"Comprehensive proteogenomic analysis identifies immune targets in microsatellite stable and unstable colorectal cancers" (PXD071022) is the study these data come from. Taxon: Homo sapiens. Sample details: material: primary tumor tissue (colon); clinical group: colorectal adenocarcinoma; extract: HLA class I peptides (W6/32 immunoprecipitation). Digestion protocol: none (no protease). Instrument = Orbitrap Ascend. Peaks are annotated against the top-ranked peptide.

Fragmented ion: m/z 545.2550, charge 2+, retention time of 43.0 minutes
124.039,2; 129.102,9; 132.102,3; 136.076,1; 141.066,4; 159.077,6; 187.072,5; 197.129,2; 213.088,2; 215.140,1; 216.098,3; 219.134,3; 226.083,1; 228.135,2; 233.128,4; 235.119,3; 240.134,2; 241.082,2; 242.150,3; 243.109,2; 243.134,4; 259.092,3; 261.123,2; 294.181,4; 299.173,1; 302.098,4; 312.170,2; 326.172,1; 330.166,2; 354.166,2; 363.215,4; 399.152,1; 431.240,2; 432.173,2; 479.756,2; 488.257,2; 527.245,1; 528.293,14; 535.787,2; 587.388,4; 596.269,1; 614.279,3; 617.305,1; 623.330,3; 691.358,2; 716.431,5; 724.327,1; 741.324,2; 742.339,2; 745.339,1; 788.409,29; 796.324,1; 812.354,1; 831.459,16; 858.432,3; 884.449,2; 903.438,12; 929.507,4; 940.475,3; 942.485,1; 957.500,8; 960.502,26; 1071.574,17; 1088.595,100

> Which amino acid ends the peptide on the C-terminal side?
Phenylalanine (F).

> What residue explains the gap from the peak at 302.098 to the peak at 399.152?
Delta = 97.054; match: proline (P) (residue mass 97.053).

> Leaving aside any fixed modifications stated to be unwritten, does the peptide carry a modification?
No.

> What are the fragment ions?
294.18  y2 +KF
431.24  y3 +H
528.29  y4 +P
691.36  y5 +Y
788.41  y6 +P
903.44  y7 +D
187.07  b2 +GE
302.10  b3 +D
399.15  b4 +P
796.32  b7 +YPH
159.08  a2
363.22  int(PHK)
623.33  int(PYPHK)
136.08  Y immonium

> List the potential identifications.
GEDPYPHKF [99%]

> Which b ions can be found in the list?
b2, b3, b4 and b7.

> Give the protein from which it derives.
Lysine--tRNA ligase (KARS1, Q15046), residues 91 to 99.

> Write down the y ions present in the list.
y2, y3, y4, y5, y6 and y7.

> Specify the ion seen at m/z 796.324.
The peak at m/z 796.324 is b7: the first 7 residues (GEDPYPH), charge 1+.